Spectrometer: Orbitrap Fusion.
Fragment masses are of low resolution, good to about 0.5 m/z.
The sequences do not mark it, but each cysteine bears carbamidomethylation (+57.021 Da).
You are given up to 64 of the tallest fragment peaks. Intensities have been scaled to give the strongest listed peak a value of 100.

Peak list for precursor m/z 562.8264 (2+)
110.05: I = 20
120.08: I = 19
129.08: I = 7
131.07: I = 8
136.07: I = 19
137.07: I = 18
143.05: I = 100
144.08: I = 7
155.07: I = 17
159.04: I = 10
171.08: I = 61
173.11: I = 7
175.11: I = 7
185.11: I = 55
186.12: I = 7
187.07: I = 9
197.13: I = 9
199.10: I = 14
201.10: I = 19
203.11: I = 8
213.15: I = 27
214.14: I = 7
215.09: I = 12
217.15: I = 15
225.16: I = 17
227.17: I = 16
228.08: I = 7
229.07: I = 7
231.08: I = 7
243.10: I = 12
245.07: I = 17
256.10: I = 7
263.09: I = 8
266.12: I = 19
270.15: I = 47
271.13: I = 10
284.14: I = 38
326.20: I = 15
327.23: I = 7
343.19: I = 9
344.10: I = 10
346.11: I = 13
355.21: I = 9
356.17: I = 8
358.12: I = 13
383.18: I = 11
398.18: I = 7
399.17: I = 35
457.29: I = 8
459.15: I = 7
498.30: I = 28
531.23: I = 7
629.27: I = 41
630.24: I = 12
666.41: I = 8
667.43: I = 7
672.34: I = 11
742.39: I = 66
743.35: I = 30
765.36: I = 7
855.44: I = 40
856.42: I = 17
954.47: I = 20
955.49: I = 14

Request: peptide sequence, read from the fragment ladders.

The precursor's neutral mass is 1123.638 Da, given m/z 562.8264 and charge 2+.

y series | from C-terminus | start H2O + H+ (19.018):
y 155.07: +136.05 = an unassigned stretch
y 284.14: +129.07 = E
y 399.17: +115.03 = D
y 498.30: +99.13 = V
y 629.27: +130.97 = M
y 742.39: +113.12 = L/I
y 855.44: +113.05 = L/I
y 954.47: +99.03 = V
Whole peptide (MH+) minus the last y ion: 170.18 = maybe A + V, or G + L/I; order not shown

b series from the N-terminal end, starting value H+ (1.007):
b2 171.08: +170.07 = maybe A + V, or G + L/I; order not shown
b3 270.15: +99.07 = V
b4 383.18: +113.03 = L/I

Result: [170.07 Da]VLLMVDE[136.05 Da], incomplete where a mass is shown. Leu and Ile weigh the same, so both are written L.

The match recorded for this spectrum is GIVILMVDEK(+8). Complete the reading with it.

GI weighs 170.106, for the gap of 170.07.
K(+8) weighs 136.109, for the gap of 136.05.
Calculated mass 1123.640 Da; observed 1123.638 Da.

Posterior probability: 99%
Assigned peaks: y1 155.07, y2 284.14, y3 399.17, y4 498.30, y5 629.27, y6 742.39, y7 855.44, y8 954.47, b2 171.08, b3 270.15, b4 383.18, y2-H2O 266.12, a2 143.05, a4 355.21, y5 isotope 630.24, y6 isotope 743.35, y7 isotope 856.42, y8 isotope 955.49